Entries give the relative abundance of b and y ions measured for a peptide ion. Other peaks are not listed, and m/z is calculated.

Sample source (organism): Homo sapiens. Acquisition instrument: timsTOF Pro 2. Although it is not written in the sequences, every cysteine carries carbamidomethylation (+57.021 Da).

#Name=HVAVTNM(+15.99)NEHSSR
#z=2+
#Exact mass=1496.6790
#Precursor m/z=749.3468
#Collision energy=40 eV
|| MZ || rel_int || annotation ||
|| 237.135 || 18 || b2 ||
|| 308.172 || 52 || b3 ||
|| 349.183 || 99 || y3 ||
|| 407.240 || 41 || b4 ||
|| 486.242 || 51 || y4 ||
|| 615.284 || 100 || y5 ||
|| 622.331 || 48 || b6 ||
|| 876.363 || 36 || y7 ||
|| 883.409 || 33 || b8 ||
|| 990.406 || 13 || y8 ||
|| 1012.452 || 49 || b9 ||
|| 1091.453 || 55 || y9 ||
|| 1149.511 || 30 || b10 ||
|| 1190.522 || 31 || y10 ||
|| 1261.559 || 28 || y11 ||

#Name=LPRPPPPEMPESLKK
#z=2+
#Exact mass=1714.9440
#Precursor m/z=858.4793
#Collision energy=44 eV
|| MZ || rel_int || annotation ||
|| 367.245 || 100 || b3 ||
|| 604.366 || 44 || y5 ||
|| 701.419 || 38 || y6 ||
|| 832.460 || 100 || y7 ||
|| 884.499 || 87 || b8 ||
|| 1241.635 || 45 || b11 ||
|| 1252.661 || 89 || y11 ||
|| 1349.713 || 22 || y12 ||
|| 1441.751 || 40 || b13 ||

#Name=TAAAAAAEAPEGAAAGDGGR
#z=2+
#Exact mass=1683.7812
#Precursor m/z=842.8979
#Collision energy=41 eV
|| MZ || rel_int || annotation ||
|| 386.203 || 61 || b5 ||
|| 457.241 || 100 || b6 ||
|| 461.210 || 35 || y5 ||
|| 528.278 || 45 || b7 ||
|| 532.247 || 55 || y6 ||
|| 657.320 || 39 || b8 ||
|| 728.357 || 27 || b9 ||
|| 860.386 || 32 || y10 ||
|| 957.438 || 57 || y11 ||
|| 1028.476 || 15 || y12 ||
|| 1157.518 || 25 || y13 ||
|| 1228.555 || 22 || y14 ||
|| 1299.592 || 6 || y15 ||

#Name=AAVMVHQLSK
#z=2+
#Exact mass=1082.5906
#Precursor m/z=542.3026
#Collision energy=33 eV
|| MZ || rel_int || annotation ||
|| 242.150 || 89 || b3 ||
|| 373.190 || 77 || b4 ||
|| 475.287 || 58 || y4 ||
|| 609.318 || 14 || b6 ||
|| 612.346 || 68 || y5 ||
|| 711.415 || 100 || y6 ||
|| 737.376 || 42 || b7 ||
|| 842.455 || 52 || y7 ||
|| 850.460 || 33 || b8 ||
|| 937.492 || 59 || b9 ||
|| 941.524 || 41 || y8 ||
|| 1012.561 || 33 || y9 ||

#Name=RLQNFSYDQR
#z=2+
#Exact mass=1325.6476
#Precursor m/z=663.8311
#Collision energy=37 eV
|| MZ || rel_int || annotation ||
|| 303.178 || 100 || y2 ||
|| 512.294 || 55 || b4 ||
|| 746.394 || 11 || b6 ||
|| 1024.485 || 80 || b8 ||
|| 1170.554 || 73 || y9 ||